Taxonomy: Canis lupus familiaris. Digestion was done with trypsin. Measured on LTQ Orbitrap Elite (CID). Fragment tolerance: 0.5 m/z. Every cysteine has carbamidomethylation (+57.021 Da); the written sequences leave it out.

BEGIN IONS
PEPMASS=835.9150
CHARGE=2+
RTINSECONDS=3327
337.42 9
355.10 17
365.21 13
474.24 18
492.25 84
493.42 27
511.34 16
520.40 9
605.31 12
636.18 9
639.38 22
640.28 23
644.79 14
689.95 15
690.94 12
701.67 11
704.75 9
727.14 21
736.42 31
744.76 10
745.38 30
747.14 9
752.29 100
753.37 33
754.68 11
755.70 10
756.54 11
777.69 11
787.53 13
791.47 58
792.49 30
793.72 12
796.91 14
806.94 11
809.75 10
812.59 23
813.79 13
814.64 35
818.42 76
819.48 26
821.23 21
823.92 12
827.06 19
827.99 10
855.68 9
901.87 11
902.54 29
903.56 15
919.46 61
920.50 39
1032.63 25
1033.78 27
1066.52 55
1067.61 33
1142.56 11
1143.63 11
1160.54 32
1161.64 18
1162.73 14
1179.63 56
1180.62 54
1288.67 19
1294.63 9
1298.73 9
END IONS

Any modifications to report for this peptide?
Yes, the peptide is modified: cyclisation to pyroglutamate on the N-terminus.

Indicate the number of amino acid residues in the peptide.
It contains 15 residues.

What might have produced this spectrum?
* (pyro)-QASIQQIQDAIDTEK | 99%

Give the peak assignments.
- 752.29: b7+
- 492.25: y4+
- 919.46: y8+
- 791.47: y7+
- 1179.63: b11+
- 1066.52: b10+
- 920.50: y8+ 13C
- 753.37: b7+ 13C
- 1067.61: b10+ 13C
- 1160.54: y10+
- 792.49: y7+ 13C
- 493.42: y4+ 13C
- 1032.63: y9+
- 639.38: b6+
- 827.06: precursor-H2O++
- 1288.67: y11+
- 474.24: y4-H2O+
- 511.34: b5+
- 365.21: b4-H2O+
- 605.31: y5+
- 1142.56: y10-H2O+
- 701.67: y12++
- 1294.63: b12+